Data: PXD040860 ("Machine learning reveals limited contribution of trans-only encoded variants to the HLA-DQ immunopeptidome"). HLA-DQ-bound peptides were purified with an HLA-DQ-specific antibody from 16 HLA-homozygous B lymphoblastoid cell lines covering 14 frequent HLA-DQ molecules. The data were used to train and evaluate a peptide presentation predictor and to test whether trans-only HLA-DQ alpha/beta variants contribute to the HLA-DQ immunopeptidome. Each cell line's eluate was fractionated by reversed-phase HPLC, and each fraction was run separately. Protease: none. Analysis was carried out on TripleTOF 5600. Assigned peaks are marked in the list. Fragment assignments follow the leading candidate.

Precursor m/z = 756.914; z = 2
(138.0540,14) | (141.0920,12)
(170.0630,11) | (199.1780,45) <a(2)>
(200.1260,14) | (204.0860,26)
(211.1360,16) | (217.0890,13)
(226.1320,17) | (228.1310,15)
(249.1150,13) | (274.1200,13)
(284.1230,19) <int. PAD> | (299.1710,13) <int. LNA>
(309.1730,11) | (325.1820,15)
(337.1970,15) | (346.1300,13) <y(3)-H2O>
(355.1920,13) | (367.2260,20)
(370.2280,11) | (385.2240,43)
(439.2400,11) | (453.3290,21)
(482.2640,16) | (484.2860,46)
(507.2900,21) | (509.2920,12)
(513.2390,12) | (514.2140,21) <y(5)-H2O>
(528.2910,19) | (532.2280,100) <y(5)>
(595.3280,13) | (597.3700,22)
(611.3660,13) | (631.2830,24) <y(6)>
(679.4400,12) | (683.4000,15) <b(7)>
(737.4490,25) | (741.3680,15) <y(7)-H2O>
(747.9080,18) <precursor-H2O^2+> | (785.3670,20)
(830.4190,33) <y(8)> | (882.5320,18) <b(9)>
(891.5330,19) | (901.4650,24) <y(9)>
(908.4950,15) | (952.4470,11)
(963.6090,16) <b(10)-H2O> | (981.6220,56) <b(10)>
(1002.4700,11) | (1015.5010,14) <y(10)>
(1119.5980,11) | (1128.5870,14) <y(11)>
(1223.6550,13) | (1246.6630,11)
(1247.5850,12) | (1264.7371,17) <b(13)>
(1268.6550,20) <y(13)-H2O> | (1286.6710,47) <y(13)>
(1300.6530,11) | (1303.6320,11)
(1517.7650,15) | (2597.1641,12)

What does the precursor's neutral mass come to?
1511.813 Da, where the mass equals 2 times (m/z − 1.00728).

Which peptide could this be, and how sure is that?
{"LIGTLNAAKVPADTE": 0.99}

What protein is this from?
Triosephosphate isomerase (TPI1, P60174), residues 25 to 39.

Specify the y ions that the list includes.
y5, y6, y8, y9, y10, y11 and y13.